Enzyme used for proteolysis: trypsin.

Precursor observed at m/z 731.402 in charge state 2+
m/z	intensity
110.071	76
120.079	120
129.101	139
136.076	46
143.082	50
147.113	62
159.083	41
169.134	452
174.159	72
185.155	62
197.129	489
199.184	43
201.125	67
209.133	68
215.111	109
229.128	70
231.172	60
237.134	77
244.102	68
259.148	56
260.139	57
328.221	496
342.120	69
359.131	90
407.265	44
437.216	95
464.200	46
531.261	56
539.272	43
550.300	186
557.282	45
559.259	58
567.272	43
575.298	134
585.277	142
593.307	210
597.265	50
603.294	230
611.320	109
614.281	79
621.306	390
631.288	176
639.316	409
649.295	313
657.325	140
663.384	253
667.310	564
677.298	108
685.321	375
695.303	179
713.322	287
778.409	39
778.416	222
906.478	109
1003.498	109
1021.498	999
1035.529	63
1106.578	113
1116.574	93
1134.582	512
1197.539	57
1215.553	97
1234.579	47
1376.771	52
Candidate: HVAELLDQDLPVL - 99%
Cleavages seen: 9 of 12
Specificity: one end was not made by the enzyme
Order taken from the database: H1-V2, A3-E4, V12-L13
Peak assignments:
110.07	imm H
231.17	y2
237.13	b2
328.22	y3
437.22	b4
550.30	b5
663.38	b6
778.41	b7
906.48	b8
1003.50	b9-H2O
1021.50	b9
1116.57	b10-H2O
1134.58	b10